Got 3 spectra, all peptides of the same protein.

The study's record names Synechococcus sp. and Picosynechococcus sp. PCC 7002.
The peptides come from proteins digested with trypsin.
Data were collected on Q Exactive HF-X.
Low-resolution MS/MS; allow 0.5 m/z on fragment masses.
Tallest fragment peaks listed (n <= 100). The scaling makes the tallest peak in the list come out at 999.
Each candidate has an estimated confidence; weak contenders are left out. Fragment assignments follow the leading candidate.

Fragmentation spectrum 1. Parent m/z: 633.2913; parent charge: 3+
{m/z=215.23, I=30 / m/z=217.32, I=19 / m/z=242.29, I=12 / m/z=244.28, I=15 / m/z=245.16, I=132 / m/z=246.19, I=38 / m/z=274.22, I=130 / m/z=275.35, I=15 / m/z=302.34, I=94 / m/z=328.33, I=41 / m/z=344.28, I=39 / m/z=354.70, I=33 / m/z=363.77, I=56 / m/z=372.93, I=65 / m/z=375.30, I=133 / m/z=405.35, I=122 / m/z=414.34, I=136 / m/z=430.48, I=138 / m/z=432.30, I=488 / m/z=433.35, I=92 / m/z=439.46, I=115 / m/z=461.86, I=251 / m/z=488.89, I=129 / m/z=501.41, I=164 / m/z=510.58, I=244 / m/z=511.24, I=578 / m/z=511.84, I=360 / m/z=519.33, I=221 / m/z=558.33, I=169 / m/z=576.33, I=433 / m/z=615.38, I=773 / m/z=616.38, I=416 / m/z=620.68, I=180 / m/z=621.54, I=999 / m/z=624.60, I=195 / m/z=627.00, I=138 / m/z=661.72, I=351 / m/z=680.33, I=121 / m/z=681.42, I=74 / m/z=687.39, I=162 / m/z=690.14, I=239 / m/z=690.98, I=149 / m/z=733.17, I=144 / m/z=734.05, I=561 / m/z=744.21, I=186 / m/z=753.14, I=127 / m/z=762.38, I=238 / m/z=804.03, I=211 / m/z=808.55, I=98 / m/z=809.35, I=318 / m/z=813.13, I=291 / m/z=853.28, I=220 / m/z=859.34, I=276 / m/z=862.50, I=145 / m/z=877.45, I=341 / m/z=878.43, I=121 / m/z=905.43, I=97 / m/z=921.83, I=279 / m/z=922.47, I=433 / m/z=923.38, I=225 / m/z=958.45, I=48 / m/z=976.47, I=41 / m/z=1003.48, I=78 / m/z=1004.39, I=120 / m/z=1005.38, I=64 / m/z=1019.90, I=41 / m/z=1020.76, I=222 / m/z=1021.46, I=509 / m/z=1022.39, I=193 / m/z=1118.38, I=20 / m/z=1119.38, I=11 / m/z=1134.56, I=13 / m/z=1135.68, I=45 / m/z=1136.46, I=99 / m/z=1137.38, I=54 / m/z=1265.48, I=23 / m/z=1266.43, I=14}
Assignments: 274.22 is y2+ | 372.93 is y8-H2O++ | 375.30 is y3+ | 405.35 is b6++ | 414.34 is y4-H2O+ | 432.30 is y4+ | 433.35 is y4+ 13C | 439.46 is y9++ | 461.86 is b7++ | 488.89 is y10++ | 501.41 is y5-H2O+ | 511.24 is b8++ | 519.33 is y5+ | 558.33 is y6-H2O+ | 576.33 is y6+ | 615.38 is y7-H2O+ | 616.38 is y7-H2O+ 13C | 661.72 is b11++ | 680.33 is b5+ | 734.05 is b13++ | 762.38 is y8+ | 804.03 is b15-H2O++ or y15-H2O++ | 809.35 is b6+ | 813.13 is y15++ or b15++ | 862.50 is b16++ | 877.45 is y9+ | 878.43 is y9+ 13C | 905.43 is b7-NH3+ | 922.47 is b7+ | 923.38 is b7+ 13C | 958.45 is y10-H2O+ | 976.47 is y10+ | 1003.48 is b8-H2O+ | 1021.46 is b8+ | 1022.39 is b8+ 13C | 1136.46 is b9+ | 1137.38 is b9+ 13C | 1265.48 is b10+ | 1266.43 is b10+ 13C
Potential peptides:
* C[+57.0215]IENYELVDEGGSGTVR [0.99]

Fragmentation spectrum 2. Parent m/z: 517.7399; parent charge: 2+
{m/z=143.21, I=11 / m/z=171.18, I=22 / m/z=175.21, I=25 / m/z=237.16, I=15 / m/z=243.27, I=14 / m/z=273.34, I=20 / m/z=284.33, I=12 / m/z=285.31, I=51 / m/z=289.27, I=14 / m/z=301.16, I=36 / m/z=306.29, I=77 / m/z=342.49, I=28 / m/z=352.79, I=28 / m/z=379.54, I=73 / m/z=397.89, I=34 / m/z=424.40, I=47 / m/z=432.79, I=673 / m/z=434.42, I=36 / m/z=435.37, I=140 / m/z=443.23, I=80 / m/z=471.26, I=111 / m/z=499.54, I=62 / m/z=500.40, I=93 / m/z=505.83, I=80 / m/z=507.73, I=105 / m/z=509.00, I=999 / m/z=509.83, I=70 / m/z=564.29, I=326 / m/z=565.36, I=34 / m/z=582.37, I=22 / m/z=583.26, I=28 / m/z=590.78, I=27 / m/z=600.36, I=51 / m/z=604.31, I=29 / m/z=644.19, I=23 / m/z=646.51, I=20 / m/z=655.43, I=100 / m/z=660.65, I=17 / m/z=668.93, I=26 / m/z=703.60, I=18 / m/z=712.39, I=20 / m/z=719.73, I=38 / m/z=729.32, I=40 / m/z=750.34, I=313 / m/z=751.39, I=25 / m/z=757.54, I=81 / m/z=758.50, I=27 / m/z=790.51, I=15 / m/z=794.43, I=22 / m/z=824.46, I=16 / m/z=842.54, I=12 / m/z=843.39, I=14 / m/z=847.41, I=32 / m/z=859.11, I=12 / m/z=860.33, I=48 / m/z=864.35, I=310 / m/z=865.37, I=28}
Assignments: 171.18 is b2+ | 175.21 is y1+ | 285.31 is b3+ | 306.29 is y2+ | 432.79 is y6++ | 435.37 is y3+ | 443.23 is a4+ | 471.26 is b4+ | 509.00 is prec-H2O++ | 564.29 is y4+ | 565.36 is y4+ 13C | 582.37 is b5-H2O+ | 583.26 is b5-NH3+ | 600.36 is b5+ | 729.32 is b6+ | 750.34 is y5+ | 751.39 is y5+ 13C | 847.41 is y6-NH3+ | 860.33 is b7+ | 864.35 is y6+ | 865.37 is y6+ 13C
Potential peptides:
* GLNWEEMR [0.99]

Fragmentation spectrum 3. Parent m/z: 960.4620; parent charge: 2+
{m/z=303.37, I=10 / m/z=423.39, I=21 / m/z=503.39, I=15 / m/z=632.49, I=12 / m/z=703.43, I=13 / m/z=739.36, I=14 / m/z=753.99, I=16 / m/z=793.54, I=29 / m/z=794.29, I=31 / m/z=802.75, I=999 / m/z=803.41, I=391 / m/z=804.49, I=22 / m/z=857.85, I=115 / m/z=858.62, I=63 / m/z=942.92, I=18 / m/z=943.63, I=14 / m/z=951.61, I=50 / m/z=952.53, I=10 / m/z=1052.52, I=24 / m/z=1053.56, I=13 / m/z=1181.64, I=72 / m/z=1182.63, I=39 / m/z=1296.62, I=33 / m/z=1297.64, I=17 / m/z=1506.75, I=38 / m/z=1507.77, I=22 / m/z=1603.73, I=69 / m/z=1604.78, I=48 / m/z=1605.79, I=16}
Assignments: 503.39 is y4+ | 703.43 is y6+ | 739.36 is b7+ | 793.54 is y14-H2O++ | 802.75 is y14++ | 804.49 is y7+ | 857.85 is y15-H2O++ or y15-NH3++ | 1052.52 is y9+ | 1053.56 is y9+ 13C | 1181.64 is y10+ | 1182.63 is y10+ 13C | 1296.62 is y11+ | 1297.64 is y11+ 13C | 1506.75 is y13+ | 1507.77 is y13+ 13C | 1603.73 is y14+ | 1604.78 is y14+ 13C
Potential peptides:
* GMQPPIDETFTAEAEKR [0.99]

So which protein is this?
Ferredoxin--NADP reductase (petH, P31973, Picosynechococcus sp.).

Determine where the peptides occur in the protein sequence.
CIENYELVDEGGSGTVR (127-143), GMQPPIDETFTAEAEKR (364-380), GLNWEEMR (381-388).

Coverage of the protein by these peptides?
Residues covered: 42; residues in the protein: 402; coverage: 10%.